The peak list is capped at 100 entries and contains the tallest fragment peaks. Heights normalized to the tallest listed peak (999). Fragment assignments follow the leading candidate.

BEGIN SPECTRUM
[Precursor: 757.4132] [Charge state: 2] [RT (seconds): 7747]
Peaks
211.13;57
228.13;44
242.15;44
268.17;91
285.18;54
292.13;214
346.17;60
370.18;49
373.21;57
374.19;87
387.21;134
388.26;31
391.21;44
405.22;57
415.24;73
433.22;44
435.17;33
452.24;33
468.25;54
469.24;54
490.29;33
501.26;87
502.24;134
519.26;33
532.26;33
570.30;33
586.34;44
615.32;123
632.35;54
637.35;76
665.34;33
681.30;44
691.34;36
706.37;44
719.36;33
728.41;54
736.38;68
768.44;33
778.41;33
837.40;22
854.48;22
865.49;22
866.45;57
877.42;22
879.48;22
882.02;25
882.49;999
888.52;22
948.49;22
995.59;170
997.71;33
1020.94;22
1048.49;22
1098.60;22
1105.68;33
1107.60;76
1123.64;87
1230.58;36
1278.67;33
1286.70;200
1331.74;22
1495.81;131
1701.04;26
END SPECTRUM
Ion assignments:
y4: 468.25
y5 +F: 615.32
y6 +L: 728.41
y8 +PG: 882.49
y10 +QL: 1123.64
y11 +Y: 1286.70
b2 +QV: 228.13
b3 +Y: 391.21
b4 +Q: 519.26
b5 +L: 632.35
y8-NH3^2: 433.22
b4-H2O: 501.26
b4-NH3: 502.24
b11-H2O: 1278.67
LPG internal: 268.17
PGLF internal: 415.24
Match: QVYQLPGLFSYAK
Match confidence: confident, 99%
Modified residues: none; Elemental formula: C73H108N16O19; Calculated monoisotopic mass: 1512.7977 Da; Precursor error: +9.4 ppm; Share of listed intensity explained: 48%; Backbone bonds with an ion: 7 of 12; Observed mass: 1512.812 Da; Stretches of unproven order: Q1-V2, P6-G7, S10-K13

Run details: Organism of origin: Xenopus laevis. Experimental condition: material: chromatin immunoprecipitate from sperm nuclei replicated in egg extract; extract: formaldehyde cross-linked chromatin immunoprecipitation, in-gel tryptic digest. Peptides were generated by digestion with trypsin. Spectra from TripleTOF 4600.